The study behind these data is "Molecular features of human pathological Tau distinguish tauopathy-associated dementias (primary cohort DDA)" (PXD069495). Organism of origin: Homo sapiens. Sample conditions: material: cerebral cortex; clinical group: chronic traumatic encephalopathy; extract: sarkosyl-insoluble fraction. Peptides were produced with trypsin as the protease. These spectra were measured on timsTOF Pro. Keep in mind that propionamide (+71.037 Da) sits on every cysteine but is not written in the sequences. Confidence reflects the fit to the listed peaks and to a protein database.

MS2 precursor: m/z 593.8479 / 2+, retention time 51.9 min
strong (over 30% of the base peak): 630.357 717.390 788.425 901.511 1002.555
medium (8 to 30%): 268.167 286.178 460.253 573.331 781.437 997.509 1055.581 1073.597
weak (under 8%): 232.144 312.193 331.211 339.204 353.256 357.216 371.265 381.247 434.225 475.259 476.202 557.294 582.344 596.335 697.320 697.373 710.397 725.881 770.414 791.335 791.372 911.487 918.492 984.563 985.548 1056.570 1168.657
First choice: IATLASGLEVGR
Estimated confidence: 0.99
Mods: none | Formula: C51H91N15O17 | Theoretical neutral mass: 1185.6717 Da | Precursor mass error: +8.0 ppm | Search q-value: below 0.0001 | Precursor neutral mass: 1185.681 Da
Identified fragments:
- y2, 232.14
- b3-H2O, 268.17
- b3, 286.18
- y3, 331.21
- internal-ATLA, 357.22
- b4-H2O, 381.25
- y4, 460.25
- y5, 573.33
- b7-H2O, 596.34
- y6, 630.36
- y7, 717.39
- y8-H2O, 770.41
- y8, 788.43
- y9, 901.51
- y10-H2O, 984.56
- y10-NH3, 985.55
- y10, 1002.56
- y11-H2O, 1055.58
- y11-NH3, 1056.57
- y11, 1073.60